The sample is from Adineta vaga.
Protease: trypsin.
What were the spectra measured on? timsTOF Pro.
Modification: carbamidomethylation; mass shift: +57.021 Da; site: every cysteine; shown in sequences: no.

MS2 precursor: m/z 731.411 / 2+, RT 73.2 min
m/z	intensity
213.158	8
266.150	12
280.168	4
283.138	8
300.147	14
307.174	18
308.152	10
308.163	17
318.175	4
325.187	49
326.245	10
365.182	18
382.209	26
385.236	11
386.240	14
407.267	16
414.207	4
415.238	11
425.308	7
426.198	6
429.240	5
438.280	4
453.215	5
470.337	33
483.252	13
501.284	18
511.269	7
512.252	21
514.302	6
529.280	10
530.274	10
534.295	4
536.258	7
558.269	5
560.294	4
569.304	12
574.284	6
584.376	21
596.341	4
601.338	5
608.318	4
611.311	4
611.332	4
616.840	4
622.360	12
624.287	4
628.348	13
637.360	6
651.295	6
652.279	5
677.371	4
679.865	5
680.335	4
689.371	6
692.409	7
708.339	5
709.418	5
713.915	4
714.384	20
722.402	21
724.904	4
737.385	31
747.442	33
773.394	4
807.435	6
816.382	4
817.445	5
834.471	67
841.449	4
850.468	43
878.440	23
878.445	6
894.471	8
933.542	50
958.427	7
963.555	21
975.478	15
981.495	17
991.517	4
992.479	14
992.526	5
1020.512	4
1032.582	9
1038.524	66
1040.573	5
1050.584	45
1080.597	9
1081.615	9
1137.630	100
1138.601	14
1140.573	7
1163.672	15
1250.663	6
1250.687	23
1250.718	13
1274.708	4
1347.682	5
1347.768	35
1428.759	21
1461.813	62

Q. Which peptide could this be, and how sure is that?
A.
- NPIGFVSYNPLLK (confidence 99%)

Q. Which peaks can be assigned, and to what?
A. {"b3-H2O": 307.174, "b3-NH3": 308.163, "b3": 325.187, "b4-NH3": 365.182, "b4": 382.209, "y4": 470.337, "a5": 501.284, "b5-H2O": 511.269, "b5-NH3": 512.252, "internal PIGFV": 514.302, "b5": 529.280, "y5": 584.376, "internal PIGFVS": 601.338, "b6": 628.348, "prec-H2O²⁺": 722.402, "y6": 747.442, "y7-NH3": 817.445, "y7": 834.471, "b8": 878.440, "y8": 933.542, "b9": 992.479, "y9": 1080.597, "y10": 1137.630, "y11": 1250.718, "y12": 1347.768, "prec": 1461.813}

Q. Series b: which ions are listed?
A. b3, b4, b5, b6, b8 and b9.

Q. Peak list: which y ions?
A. y4, y5, y6, y7, y8, y9, y10, y11 and y12.

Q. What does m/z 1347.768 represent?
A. m/z: 1347.768 | Ion: y12 | Description: the last 12 residues (PIGFVSYNPLLK), charge 1+